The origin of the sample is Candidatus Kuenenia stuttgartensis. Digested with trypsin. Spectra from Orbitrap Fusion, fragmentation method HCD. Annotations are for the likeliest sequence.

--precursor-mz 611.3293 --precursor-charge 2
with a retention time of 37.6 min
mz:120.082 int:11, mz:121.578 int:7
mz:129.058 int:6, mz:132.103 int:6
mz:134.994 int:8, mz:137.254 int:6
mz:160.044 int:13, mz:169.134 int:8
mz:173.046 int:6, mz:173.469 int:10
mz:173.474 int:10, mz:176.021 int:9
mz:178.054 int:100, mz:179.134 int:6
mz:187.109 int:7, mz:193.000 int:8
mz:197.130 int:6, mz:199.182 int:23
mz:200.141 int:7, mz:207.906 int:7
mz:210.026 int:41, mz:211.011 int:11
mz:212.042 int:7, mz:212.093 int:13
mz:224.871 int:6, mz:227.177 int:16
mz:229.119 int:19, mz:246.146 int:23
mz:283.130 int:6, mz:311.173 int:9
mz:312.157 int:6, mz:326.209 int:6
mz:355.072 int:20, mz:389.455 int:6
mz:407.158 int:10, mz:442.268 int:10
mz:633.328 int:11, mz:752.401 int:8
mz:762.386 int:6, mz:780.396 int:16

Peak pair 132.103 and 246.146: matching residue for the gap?
The spacing of 114.043 matches asparagine (N), whose residue mass is 114.043.

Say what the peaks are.
132.103 y1+ | 246.146 y2+ | 442.268 y4+ | 227.177 b2+ | 633.328 b6+ | 780.396 b7+ | 229.119 y2-NH3+ | 762.386 b7-H2O+ | 199.182 a2+ | 752.401 a7+ | 311.173 internal PVN | 407.158 internal FGSD | 120.082 immonium F

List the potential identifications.
ILFGSDFPVNL, probability 99%